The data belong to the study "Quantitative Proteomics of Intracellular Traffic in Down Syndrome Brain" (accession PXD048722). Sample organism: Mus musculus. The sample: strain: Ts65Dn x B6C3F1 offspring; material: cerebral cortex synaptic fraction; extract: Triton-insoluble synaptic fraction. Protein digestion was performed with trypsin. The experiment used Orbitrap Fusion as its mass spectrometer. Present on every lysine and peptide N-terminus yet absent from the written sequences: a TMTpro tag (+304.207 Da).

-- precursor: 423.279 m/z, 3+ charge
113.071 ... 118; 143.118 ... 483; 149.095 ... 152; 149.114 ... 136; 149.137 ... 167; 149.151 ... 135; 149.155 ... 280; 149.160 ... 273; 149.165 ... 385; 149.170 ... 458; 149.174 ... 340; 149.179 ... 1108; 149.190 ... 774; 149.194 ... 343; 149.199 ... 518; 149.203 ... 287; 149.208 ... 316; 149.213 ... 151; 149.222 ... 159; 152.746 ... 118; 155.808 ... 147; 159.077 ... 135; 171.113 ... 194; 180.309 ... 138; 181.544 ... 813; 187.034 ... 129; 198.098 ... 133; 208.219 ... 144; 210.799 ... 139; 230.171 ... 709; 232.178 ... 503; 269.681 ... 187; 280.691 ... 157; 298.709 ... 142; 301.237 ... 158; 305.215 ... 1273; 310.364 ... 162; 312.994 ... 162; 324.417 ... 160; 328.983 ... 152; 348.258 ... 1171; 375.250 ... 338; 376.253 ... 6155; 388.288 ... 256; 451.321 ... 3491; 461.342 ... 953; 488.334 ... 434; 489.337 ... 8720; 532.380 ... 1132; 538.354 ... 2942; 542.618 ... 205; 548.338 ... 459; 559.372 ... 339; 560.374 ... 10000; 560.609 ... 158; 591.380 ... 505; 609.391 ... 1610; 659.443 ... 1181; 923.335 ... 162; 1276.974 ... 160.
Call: ALAVASK (confidence 0.99)
Modifications: only the fixed ones
Theoretical neutral mass: 1266.8157 Da
Explained intensity: 76%
Cleavages seen: 6 of 6
Measured neutral mass: 1266.815 Da
Assignments: b3 (560.374); b2 (489.337); b1 (376.253); y1 (451.321); y2 (538.354); y3 (609.391); whole tag (305.215); b4 (659.443); a1 (348.258); a3 (532.380); a2 (461.342); y3-H2O (591.380); internal-AV-CO (143.118); internal-AV (171.113); y2++ (269.681); internal-AS (159.077)